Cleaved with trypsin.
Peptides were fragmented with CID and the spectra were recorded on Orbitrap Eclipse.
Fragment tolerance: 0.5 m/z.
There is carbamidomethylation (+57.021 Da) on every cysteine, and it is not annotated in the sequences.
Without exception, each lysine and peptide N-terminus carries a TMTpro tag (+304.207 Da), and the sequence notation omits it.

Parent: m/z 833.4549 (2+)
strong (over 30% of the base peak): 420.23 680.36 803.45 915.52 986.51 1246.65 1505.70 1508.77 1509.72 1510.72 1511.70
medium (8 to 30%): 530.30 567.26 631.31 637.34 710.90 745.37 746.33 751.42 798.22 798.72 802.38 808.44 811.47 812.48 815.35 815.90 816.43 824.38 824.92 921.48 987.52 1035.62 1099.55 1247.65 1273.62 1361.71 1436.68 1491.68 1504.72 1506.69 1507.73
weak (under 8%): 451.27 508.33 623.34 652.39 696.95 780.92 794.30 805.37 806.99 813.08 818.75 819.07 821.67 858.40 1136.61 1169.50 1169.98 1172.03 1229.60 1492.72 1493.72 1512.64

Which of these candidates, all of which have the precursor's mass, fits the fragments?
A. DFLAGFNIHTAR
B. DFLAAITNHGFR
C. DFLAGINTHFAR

The peptide is DFLAGINTHFAR (C). The counts of b and y ions that match are 14 for A, 11 for B and 22 for C.

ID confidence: confident
Peak annotations: y11+ = 1246.65, y9+ = 986.51, b1+ = 420.23, y8+ = 915.52, b3+ = 680.36, b4+ = 751.42, y10+ = 1099.55, parent-H2O++ = 824.38, y6+ = 745.37, b2+ = 567.26, b11+ = 1491.68, y11+ 13C = 1247.65, b6+ = 921.48, b7+ = 1035.62, b10++ = 710.90, b5+ = 808.44, b9++ = 637.34, y5+ = 631.31, y4+ = 530.30, b9+ = 1273.62, y9+ 13C = 987.52, b8+ = 1136.61, a3+ = 652.39, b11+ 13C = 1492.72, y7+ = 858.40, y11-NH3+ = 1229.60